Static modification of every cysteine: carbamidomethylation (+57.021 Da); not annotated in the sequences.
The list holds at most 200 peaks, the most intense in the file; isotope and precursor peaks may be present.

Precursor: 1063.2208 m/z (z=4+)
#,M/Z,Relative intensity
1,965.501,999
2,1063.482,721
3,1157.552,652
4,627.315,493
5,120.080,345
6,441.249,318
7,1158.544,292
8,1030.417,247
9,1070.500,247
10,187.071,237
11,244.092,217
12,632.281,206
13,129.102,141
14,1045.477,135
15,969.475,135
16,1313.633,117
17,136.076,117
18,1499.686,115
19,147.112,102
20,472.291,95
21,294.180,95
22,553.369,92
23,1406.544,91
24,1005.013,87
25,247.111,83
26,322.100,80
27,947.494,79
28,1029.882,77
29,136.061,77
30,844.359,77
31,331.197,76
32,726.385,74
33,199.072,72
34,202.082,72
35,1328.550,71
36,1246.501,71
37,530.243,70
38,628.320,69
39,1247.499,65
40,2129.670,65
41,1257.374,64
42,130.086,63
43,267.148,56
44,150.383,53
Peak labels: y1 at 147.11 | y2 at 294.18 | y3 at 441.25 | y5 at 627.32 | y6 at 726.39 | y8 at 969.48 | y9 at 1070.50 | y10 at 1157.55 | y12 at 1313.63 | y14 at 1499.69 | b2 at 322.10 | b5 at 632.28 | b7 at 844.36 | b9 at 1030.42 | b11 at 1246.50 | y1-H2O at 129.10 | y1-NH3 at 130.09 | internal DA at 187.07 | internal NS at 202.08 | internal DQ at 244.09 | immonium F at 120.08 | immonium Y at 136.08 | y5 isotope at 628.32 | b11 isotope at 1247.50
Suggested sequence: [Carbamyl]-DYGPRPDADSESDNSDNNTIFVQGLGEGVSTDQVGEFFK [very low]
Precursor neutral mass: 4248.854 Da

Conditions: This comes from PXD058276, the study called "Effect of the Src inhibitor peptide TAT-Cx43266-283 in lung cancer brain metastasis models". Source organism: Mus musculus. Experimental condition: extract: phosphopeptides (titanium dioxide enrichment). Cleavage enzyme: trypsin. Spectrometer: Q Exactive.